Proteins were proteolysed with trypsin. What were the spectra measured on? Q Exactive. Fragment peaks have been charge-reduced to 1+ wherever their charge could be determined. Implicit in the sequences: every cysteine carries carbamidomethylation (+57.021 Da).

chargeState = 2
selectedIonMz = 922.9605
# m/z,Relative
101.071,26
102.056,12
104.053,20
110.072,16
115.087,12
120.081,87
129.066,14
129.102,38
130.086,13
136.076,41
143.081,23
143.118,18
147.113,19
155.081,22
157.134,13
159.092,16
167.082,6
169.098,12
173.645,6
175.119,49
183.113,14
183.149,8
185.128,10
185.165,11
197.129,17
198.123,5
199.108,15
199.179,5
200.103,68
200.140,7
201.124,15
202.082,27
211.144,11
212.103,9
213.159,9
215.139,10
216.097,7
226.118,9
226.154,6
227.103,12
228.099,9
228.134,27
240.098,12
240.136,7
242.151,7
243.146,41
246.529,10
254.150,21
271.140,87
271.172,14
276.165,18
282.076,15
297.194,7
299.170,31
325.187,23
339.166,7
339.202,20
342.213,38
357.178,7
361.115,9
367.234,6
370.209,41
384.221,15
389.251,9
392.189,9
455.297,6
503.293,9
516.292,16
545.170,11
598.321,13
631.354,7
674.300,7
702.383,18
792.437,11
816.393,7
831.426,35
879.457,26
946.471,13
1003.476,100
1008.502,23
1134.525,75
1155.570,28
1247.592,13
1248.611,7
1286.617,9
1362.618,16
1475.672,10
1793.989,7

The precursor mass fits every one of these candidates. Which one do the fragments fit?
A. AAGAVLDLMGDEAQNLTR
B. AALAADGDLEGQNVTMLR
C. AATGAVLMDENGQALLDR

The peptide is AAGAVLDLMGDEAQNLTR (A).

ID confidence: 0.99
Labelled peaks:
immonium Q 101.071
immonium E 102.056
immonium M 104.053
a2 115.087
b2 143.081
y1 175.119
b3 200.103
GAV internal 228.134
a4 243.146
b4 271.140
y2 276.165
AGAV internal 299.170
a5 342.213
b5 370.209
y3 389.251
y4 503.293
b7 598.321
y5 631.354
y6 702.383
y7 831.426
y8 946.471
y9 1003.476
y10 1134.525
y11 1247.592
y12 1362.618